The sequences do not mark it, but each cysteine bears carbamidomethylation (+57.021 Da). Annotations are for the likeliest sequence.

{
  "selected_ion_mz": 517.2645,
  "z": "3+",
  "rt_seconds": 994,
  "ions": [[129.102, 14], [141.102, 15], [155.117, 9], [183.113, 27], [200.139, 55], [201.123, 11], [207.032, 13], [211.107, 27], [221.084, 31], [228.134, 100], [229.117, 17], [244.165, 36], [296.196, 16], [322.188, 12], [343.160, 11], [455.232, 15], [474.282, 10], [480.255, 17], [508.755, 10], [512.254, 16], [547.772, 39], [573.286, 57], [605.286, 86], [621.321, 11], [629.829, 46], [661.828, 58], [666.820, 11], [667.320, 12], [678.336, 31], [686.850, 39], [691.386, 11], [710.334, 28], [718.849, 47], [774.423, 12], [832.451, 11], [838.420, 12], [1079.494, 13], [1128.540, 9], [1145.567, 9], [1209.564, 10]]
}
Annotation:
y(2)	244.165
y(5)	691.386
y(6)	838.420
y(7)^2	455.232
y(8)^2	512.254
y(9)^2	547.772
y(10)	1209.564
y(10)^2	605.286
y(11)^2	661.828
y(12)^2	718.849
b(2)	228.134
y(1)-H2O	129.102
y(6)-CH4SO	774.423
y(8)-CH4SO^2	480.255
y(10)-CH4SO	1145.567
y(10)-CH4SO^2	573.286
y(11)-CH4SO^2	629.829
y(12)-CH4SO^2	686.850
y(12)-NH3^2	710.334
b(2)-NH3	211.107
a(2)	200.139
internal-ID-CO	201.123
internal-ID	229.117
internal-NID	343.160
Interpretation: INIDANAM[+15.9949]YRQPK [0.99]
Elemental formula: C66H108N20O21S; Bond coverage: 9 of 12; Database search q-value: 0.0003; Observed mass: 1548.772 Da; Order not shown by the fragments: Y9-Q11, P12-K13

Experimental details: The sample: material: biological traces on historical clothing; extract: SDS-PAGE single band, trypsin digest. The proteins were cleaved with trypsin. Acquisition was done on Orbitrap Astral.